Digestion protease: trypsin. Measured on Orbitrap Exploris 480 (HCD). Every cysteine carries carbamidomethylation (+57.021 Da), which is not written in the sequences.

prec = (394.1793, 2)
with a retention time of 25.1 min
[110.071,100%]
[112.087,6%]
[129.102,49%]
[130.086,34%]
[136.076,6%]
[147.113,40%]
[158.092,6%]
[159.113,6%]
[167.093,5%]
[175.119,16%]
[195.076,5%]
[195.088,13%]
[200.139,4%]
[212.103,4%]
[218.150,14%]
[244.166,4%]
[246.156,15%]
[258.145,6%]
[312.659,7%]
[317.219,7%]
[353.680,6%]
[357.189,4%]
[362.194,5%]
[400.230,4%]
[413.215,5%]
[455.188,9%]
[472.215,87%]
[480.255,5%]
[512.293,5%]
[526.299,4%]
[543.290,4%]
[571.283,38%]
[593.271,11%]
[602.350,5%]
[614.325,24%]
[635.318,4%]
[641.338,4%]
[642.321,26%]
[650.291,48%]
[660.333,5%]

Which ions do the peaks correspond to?
- Imm-H, 110.071
- Imm-R-NH3, 112.087
- y1-NH3, 158.092
- a2, 167.093
- y1, 175.119
- b2, 195.088
- y2, 246.156
- y3-H2O, 357.189
- y5, 593.271
- y6, 650.291

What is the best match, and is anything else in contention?
HGSMEAR
Reliability: very high, 98%